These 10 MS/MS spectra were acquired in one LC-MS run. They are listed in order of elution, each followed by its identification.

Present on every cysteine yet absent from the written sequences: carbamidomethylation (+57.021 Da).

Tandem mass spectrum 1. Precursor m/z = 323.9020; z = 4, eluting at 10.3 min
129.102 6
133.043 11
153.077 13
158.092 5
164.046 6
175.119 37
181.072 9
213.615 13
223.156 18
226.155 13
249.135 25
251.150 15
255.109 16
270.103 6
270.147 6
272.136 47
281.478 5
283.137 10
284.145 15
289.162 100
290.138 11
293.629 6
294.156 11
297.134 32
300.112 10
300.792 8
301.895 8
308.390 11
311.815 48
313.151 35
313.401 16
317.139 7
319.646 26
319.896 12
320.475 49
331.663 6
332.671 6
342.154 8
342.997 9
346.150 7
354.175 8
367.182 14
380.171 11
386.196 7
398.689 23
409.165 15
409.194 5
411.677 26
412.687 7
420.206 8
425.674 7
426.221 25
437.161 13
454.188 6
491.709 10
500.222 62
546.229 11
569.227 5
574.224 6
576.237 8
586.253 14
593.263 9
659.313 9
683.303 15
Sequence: (carb)-HLCRPCHNR
ID confidence: confident
Elemental formula: C50H81N23O14S2
Cleavages seen: 8 of 8
Annotation: 289.162 is y2; 500.222 is y7^2; 272.136 is y2-17; 175.119 is y1; 297.134 is b4-17^2; 319.646 is precursor-17^4; 426.221 is y3; 683.303 is y5; 586.253 is y4; 213.615 is y3^2; 153.077 is a1; 319.896 is precursor-17^4 isotope; 133.043 is imm. C(cam); 294.156 is b2; 491.709 is y7-17^2; 593.263 is b4-17; 181.072 is b1; 354.175 is b5^2; 342.154 is y5^2; 420.206 is y6^2; 425.674 is b6-17^2; 317.139 is internal CR; 454.188 is b3; 293.629 is y4^2; 574.224 is internal CRPC; 158.092 is y1-17; 569.227 is y4-17; 409.194 is y3-17

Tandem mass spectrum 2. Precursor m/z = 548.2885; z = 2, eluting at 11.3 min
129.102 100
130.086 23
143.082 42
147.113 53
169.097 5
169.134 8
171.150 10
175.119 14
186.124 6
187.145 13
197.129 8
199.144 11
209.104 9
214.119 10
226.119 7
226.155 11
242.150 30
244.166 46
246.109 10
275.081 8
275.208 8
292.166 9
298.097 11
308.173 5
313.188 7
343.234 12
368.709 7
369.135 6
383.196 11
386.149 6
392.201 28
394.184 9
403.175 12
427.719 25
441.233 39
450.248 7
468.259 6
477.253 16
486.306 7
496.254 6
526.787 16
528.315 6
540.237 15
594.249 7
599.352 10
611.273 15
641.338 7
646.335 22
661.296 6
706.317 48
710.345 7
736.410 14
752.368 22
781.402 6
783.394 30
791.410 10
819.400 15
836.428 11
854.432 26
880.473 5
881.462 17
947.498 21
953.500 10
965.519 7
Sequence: (carb)-VVAHCNKPK
ID confidence: confident
Elemental formula: C46H78N16O13S
Cleavages seen: 7 of 8
Protein match: Diacylglycerol lipase-beta (DAGLB, Q8NCG7)
Annotation: 129.102 is y1-18; 147.113 is y1; 706.317 is b6-18; 244.166 is y2; 143.082 is b1; 783.394 is y6; 242.150 is b2; 392.201 is y6^2; 854.432 is y7; 427.719 is y7^2; 130.086 is y1-17; 646.335 is y5; 477.253 is y8^2; 540.237 is internal HCNK; 403.175 is internal CNK; 226.155 is y2-18; 298.097 is internal HC; 953.500 is y8; 209.104 is internal AH; 275.081 is internal CN; 486.306 is y4; 450.248 is b4; 313.188 is b3; 369.135 is internal AHC; 308.173 is internal VAH

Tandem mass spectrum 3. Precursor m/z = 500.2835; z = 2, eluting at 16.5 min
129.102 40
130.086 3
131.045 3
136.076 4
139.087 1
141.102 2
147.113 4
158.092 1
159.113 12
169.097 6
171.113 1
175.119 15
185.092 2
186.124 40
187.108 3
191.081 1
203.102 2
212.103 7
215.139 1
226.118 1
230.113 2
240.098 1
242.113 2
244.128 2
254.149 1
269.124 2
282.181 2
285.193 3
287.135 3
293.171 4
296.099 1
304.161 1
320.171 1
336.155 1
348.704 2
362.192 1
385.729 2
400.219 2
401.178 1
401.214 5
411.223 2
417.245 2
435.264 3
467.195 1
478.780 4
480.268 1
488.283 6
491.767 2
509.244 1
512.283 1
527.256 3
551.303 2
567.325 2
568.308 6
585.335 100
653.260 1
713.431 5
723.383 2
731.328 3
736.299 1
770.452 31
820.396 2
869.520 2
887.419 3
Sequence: (carb)-SVGKPALER
ID confidence: confident
Elemental formula: C42H74N14O14
Cleavages seen: 8 of 8
Protein match: Dipeptidyl peptidase 3 (DPP3, Q9NY33)
Annotation: 585.335 is y5; 186.124 is internal GK; 770.452 is y7; 175.119 is y1; 212.103 is b2-18; 568.308 is y5-17; 169.097 is internal PA; 488.283 is y4; 713.431 is y6; 293.171 is y5^2; 285.193 is internal VGK; 287.135 is b3; 131.045 is b1; 435.264 is y8^2; 869.520 is y8; 491.767 is precursor-17^2; 385.729 is y7^2; 411.223 is internal PALE; 400.219 is y3-17; 567.325 is y5-18; 141.102 is internal PA-28; 282.181 is internal PAL; 230.113 is b2; 417.245 is y3; 269.124 is b3-18; 348.704 is b7^2; 158.092 is y1-17; 304.161 is y2; 512.283 is b5

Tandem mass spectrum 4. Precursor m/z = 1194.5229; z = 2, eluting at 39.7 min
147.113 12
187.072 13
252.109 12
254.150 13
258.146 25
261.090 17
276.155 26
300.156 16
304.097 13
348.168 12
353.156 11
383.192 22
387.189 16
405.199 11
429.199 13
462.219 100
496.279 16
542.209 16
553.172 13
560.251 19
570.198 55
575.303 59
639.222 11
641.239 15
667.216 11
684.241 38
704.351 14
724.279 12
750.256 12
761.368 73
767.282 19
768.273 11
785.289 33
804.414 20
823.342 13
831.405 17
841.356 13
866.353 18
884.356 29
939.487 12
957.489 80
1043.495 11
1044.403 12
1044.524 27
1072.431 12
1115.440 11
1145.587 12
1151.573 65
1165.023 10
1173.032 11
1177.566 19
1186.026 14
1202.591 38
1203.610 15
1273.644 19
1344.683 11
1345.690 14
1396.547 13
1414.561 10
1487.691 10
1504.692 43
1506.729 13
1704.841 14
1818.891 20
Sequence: (carb)-EMEHNTVCAAGTSPVGEIGEEK
ID confidence: confident
Elemental formula: C96H154N28O39S2
Cleavages seen: 18 of 21
Protein match: Protein SON (SON, P18583)
Annotation: 462.219 is y4; 957.489 is y9; 761.368 is y7; 575.303 is y5; 570.198 is b4; 1504.692 is y15; 684.241 is b5; 1202.591 is y12; 785.289 is b6; 884.356 is b7; 1044.524 is y10; 276.155 is y2; 258.146 is y2-18; 383.192 is internal PVGE; 767.282 is b6-18; 1273.644 is y13; 866.353 is b7-18; 261.090 is internal ME; 300.156 is internal GEI; 387.189 is y3-18; 496.279 is internal PVGEI; 704.351 is y6; 1345.690 is y14 isotope; 1186.026 is precursor-17^2; 304.097 is b2; 187.072 is internal GE; 429.199 is internal EIGE; 254.150 is internal PVG; 147.113 is y1; 252.109 is internal HN; 939.487 is y9-18; 1145.587 is y11; 1044.403 is b8; 1115.440 is b9; 353.156 is internal HNT; 667.216 is b5-17; 768.273 is b6-17; 1344.683 is y14; 405.199 is y3; 1414.561 is b13-17; 1487.691 is y15-17

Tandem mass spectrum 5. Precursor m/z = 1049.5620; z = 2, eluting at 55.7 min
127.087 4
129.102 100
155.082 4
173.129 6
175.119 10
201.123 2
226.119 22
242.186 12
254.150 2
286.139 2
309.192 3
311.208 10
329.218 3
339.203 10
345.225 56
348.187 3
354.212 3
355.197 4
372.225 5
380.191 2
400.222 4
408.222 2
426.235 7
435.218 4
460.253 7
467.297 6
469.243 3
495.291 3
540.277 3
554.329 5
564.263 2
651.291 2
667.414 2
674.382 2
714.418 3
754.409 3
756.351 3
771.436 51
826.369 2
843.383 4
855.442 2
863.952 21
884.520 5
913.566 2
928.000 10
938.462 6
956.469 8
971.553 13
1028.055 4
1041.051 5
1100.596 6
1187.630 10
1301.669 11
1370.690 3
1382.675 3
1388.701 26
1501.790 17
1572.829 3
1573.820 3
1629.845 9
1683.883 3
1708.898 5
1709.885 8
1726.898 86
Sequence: (carb)-SLKPGALSNSESIPTIDGLR
ID confidence: confident
Elemental formula: C89H152N26O32
Cleavages seen: 16 of 19
Protein match: STAM-binding protein (STAMBP, O95630)
Annotation: 1726.898 is y17; 345.225 is y3; 771.436 is y7; 1388.701 is y13; 226.119 is b2-18; 863.952 is y17^2; 1501.790 is y14; 971.553 is y9; 242.186 is internal LK; 1301.669 is y12; 1187.630 is y11; 339.203 is internal PGAL; 175.119 is y1; 928.000 is y18^2; 1629.845 is y16; 1709.885 is y17-17; 460.253 is y4; 426.235 is internal PGALS; 1100.596 is y10; 173.129 is internal LS-28; 372.225 is b3; 1041.051 is precursor-17^2; 1708.898 is y17-18; 884.520 is y8; 155.082 is internal PG; 127.087 is internal PG-28; 355.197 is b3-17; 540.277 is internal PGALSN; 754.409 is y7-17; 1370.690 is y13-18; 354.212 is b3-18; 1573.820 is y15 isotope; 1572.829 is y15; 201.123 is internal LS; 286.139 is internal IDG; 855.442 is y17-17^2; 674.382 is y6

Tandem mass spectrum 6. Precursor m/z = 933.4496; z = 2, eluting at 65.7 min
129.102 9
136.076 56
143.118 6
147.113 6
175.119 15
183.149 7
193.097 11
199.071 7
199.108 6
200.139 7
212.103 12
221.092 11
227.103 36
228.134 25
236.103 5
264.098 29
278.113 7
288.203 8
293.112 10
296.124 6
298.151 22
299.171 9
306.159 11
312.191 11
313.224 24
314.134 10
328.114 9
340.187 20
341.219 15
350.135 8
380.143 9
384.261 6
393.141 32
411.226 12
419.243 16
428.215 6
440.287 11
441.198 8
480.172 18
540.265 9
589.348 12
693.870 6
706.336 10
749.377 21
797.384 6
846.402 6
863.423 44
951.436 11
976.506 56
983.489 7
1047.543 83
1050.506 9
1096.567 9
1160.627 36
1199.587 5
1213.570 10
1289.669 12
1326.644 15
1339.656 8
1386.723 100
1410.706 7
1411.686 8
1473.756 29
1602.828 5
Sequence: (carb)-GYESPEIALNCGIMLR
ID confidence: confident
Elemental formula: C79H128N22O26S2
Cleavages seen: 13 of 15
Protein match: Calcium-binding protein 39 (CAB39, Q9Y376)
Annotation: 1386.723 is y12; 1047.543 is y9; 976.506 is y8; 136.076 is imm. Y; 863.423 is y7; 227.103 is internal PE; 1160.627 is y10; 393.141 is b3; 264.098 is b2; 1473.756 is y13; 749.377 is y6; 340.187 is internal PEI; 480.172 is b4; 419.243 is y3; 175.119 is y1; 411.226 is internal PEIA; 1289.669 is y11; 589.348 is y5; 293.112 is internal YE; 314.134 is internal ESP; 380.143 is internal YES; 299.171 is internal ALN; 288.203 is y2; 296.124 is internal ESP-18; 199.108 is internal PE-28; 693.870 is y12^2; 846.402 is y7-17; 236.103 is a2
Probably co-isolated: IGGILANELSVDEAALHAA (2+, m/z 932.49): 228.134 is b3; 298.151 is y3; 341.219 is b4; 1096.567 is y11; 1339.656 is y13

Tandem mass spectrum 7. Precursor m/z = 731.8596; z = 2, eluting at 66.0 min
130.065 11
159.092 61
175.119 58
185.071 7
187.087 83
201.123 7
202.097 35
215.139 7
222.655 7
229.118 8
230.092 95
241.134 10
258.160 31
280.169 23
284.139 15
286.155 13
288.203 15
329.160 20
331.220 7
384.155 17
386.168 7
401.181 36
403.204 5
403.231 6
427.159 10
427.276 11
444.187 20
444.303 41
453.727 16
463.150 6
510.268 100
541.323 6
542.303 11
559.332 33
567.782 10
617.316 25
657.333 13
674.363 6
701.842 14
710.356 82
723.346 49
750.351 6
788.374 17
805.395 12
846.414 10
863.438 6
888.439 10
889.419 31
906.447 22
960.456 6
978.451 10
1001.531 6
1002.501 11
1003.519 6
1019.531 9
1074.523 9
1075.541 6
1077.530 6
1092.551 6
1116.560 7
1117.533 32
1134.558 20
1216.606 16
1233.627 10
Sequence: (carb)-WVDLTMDDIRR
ID confidence: confident
Elemental formula: C62H99N19O20S
Cleavages seen: 10 of 10
Protein match: Phosphatidylinositol transfer protein alpha isoform (PITPNA, Q00169)
Annotation: 510.268 is y8^2; 230.092 is b1; 159.092 is imm. W; 175.119 is y1; 723.346 is precursor-17^2; 444.303 is y3; 202.097 is a1; 559.332 is y4; 1117.533 is y9-17; 889.419 is y7-17; 617.316 is y10^2; 906.447 is y7; 329.160 is b2; 444.187 is b3; 1134.558 is y9; 788.374 is y6-17; 453.727 is y7^2; 1216.606 is y10-17; 657.333 is y5-17; 805.395 is y6; 542.303 is y4-17; 427.276 is y3-17; 1002.501 is y8-17; 888.439 is y7-18; 567.782 is y9^2; 1233.627 is y10; 1019.531 is y8; 229.118 is internal DL; 331.220 is y2; 201.123 is internal DL-28; 215.139 is internal LT; 541.323 is y4-18; 463.150 is internal TMDD; 674.363 is y5; 403.204 is y6^2

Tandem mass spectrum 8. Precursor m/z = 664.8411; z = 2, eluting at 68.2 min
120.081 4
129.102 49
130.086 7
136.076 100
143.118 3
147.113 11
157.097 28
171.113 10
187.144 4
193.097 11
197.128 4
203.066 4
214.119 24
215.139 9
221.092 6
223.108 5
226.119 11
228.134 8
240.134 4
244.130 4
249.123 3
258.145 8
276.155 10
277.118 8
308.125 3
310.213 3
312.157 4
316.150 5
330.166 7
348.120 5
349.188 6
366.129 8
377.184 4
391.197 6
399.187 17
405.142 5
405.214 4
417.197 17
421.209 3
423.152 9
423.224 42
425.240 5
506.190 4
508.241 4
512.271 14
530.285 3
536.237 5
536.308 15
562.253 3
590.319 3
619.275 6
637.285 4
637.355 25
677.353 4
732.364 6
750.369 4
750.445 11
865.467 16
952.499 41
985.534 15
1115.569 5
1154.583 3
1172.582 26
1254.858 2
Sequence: (carb)-LGYSDITIFEK
ID confidence: confident
Elemental formula: C61H93N13O20
Cleavages seen: 10 of 10
Protein match: Dihydropyrimidine dehydrogenase [NADP(+)] (DPYD, Q12882)
Annotation: 136.076 is imm. Y; 129.102 is a1; 423.224 is y3; 952.499 is y8; 157.097 is b1; 1172.582 is y10; 637.355 is y5; 214.119 is b2; 417.197 is internal SDIT; 865.467 is y7; 536.308 is y4; 147.113 is y1; 750.445 is y6; 193.097 is internal GY-28; 276.155 is y2; 215.139 is internal IT; 423.152 is internal GYSD; 258.145 is y2-18; 277.118 is internal FE; 366.129 is internal YSD; 330.166 is internal DIT; 130.086 is y1-17; 221.092 is internal GY; 349.188 is a3; 316.150 is internal SDI; 1115.569 is y9; 348.120 is internal YSD-18; 377.184 is b3; 120.081 is imm. F; 187.144 is internal IT-28; 405.214 is y3-18; 312.157 is internal DIT-18; 203.066 is internal SD; 197.128 is internal IT-18; 308.125 is internal GYS; 1154.583 is y10-18; 249.123 is internal FE-28

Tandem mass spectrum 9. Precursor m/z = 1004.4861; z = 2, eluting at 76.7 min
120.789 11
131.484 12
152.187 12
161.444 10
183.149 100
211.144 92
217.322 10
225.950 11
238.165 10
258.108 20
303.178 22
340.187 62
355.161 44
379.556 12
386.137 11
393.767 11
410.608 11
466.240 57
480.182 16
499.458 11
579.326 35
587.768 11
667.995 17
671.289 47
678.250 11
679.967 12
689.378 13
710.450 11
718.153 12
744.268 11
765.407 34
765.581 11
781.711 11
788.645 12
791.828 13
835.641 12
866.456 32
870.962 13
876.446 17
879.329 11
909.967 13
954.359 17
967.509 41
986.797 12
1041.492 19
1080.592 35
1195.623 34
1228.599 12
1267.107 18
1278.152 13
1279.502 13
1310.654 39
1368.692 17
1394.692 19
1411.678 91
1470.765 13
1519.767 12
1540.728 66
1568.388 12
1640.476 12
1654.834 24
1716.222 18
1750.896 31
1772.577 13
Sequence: (carb)-DVPLETDDLTTWLYQR
ID confidence: confident
Elemental formula: C89H134N22O31
Cleavages seen: 13 of 15
Protein match: Acyl-CoA:lysophosphatidylglycerol acyltransferase 1 (LPGAT1, Q92604)
Annotation: 183.149 is internal PL-28; 211.144 is internal PL; 1411.678 is y11; 1540.728 is y12; 340.187 is internal PLE; 466.240 is y3; 671.289 is internal PLETDD; 355.161 is b3; 967.509 is y7; 1310.654 is y10; 579.326 is y4; 1080.592 is y8; 1195.623 is y9; 765.407 is y5; 866.456 is y6; 1750.896 is y14; 303.178 is y2; 258.108 is b2; 1041.492 is b9

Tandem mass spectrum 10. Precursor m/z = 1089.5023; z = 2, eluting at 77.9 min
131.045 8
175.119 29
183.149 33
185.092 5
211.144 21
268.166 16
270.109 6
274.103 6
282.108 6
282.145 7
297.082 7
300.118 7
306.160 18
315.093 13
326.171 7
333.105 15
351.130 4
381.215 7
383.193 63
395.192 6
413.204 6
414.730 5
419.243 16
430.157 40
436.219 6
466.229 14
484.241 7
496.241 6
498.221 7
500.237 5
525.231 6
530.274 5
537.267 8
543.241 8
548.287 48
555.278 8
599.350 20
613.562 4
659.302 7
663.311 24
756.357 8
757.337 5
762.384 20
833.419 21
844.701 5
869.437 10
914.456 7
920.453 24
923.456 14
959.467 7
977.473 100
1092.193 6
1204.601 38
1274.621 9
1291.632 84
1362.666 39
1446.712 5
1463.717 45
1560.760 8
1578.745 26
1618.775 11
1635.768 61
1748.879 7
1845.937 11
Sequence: (carb)-SSDPLGDTASNLGSAVDELMR
ID confidence: confident
Elemental formula: C87H144N26O37S
Cleavages seen: 18 of 20
Protein match: E3 ubiquitin-protein ligase HUWE1 (HUWE1, Q7Z6Z7)
Annotation: 977.473 is y9; 1291.632 is y12; 383.193 is internal DPLG; 1635.768 is y16; 548.287 is y4; 1463.717 is y14; 430.157 is b4; 1362.666 is y13; 1204.601 is y11; 183.149 is internal PL-28; 175.119 is y1; 1578.745 is y15; 663.311 is y5; 920.453 is y8; 833.419 is y7; 211.144 is internal PL; 762.384 is y6; 306.160 is y2; 268.166 is internal PLG; 419.243 is y3; 333.105 is b3; 923.456 is y18^2; 315.093 is b3-18; 131.045 is b1; 543.241 is b5; 555.278 is internal PLGDTA; 537.267 is y10-17^2; 959.467 is y9-18; 484.241 is internal PLGDT; 326.171 is internal DPL; 300.118 is internal SDP; 914.456 is y18-18^2; 413.204 is internal SDPL; 525.231 is b5-18; 274.103 is internal GDT; 282.108 is internal SDP-18; 530.274 is y4-18

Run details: The sample was sourced from Homo sapiens. Conditions of this sample: clinical group: histologically normal; time: adult; material: monocytes; extract: basic reversed-phase peptide fractionation; method: basic reversed-phase fractionation, LTQ Orbitrap Elite; fraction: 15. Proteins were cut into peptides with trypsin. Which fragmentation method? HCD.